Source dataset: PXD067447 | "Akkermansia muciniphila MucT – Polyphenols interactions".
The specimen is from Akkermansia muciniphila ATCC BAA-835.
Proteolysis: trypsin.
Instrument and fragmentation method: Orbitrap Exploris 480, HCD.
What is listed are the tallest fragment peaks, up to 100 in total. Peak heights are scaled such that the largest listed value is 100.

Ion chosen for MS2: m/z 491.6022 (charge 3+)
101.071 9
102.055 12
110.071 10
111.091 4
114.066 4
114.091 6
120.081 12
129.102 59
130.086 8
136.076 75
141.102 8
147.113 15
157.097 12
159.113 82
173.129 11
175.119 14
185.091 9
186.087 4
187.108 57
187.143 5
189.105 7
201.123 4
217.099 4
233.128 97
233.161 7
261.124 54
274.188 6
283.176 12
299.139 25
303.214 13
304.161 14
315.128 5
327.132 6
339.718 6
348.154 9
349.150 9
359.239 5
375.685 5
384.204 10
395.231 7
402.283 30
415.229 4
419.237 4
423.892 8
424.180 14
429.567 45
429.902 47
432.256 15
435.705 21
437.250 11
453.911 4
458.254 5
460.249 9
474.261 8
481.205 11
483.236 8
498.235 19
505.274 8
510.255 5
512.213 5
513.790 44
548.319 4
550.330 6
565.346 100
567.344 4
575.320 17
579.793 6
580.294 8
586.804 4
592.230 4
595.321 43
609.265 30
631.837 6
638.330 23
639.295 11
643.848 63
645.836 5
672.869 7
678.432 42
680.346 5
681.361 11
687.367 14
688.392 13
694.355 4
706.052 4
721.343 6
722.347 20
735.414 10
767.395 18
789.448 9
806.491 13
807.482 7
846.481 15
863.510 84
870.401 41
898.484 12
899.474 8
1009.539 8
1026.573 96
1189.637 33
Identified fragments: {"147.113": "y1 +K", "303.214": "y2 +R", "402.283": "y3 +V", "565.346": "y4 +Y", "283.176": "y4++", "678.432": "y5 +I", "339.718": "y5++", "806.491": "y6 +Q", "863.510": "y7 +G", "432.256": "y7++", "1026.573": "y8 +Y", "513.790": "y8++", "1189.637": "y9 +Y", "595.321": "y9++", "643.848": "y10++ +P", "429.567": "y10+++", "687.367": "y11++ +S", "187.108": "b2 +VS", "129.102": "y1-H2O", "130.086": "y1-NH3", "548.319": "y4-NH3", "395.231": "y6-NH3++", "846.481": "y7-NH3", "1009.539": "y8-NH3", "505.274": "y8-NH3++", "586.804": "y9-NH3++", "159.113": "a2", "157.097": "int(SP-CO)", "185.091": "int(SP)", "186.087": "int(GQ)", "233.128": "int(PY-CO)", "261.124": "int(PY)", "299.139": "int(YY-CO)", "327.132": "int(YY)", "348.154": "int(SPY)", "349.150": "int(YGQ)", "419.237": "int(YVR)", "481.205": "int(PYYG)", "512.213": "int(YYGQ)", "609.265": "int(PYYGQ)", "722.347": "int(PYYGQI)", "101.071": "immonium Q", "136.076": "immonium Y", "429.902": "y10+++ M+1"}
Match: VSPYYGQIYVRK (99%)
Modifications: none
Monoisotopic mass: 1471.7823 Da
Error: +1.6 ppm
Matched intensity: 72%
Source protein: Uncharacterized protein (Amuc_0364, B2UMZ7)
Position in protein: 199-210
Protein's organism: Akkermansia muciniphila
Neutral mass: 1471.785 Da
Order not shown by the fragments: none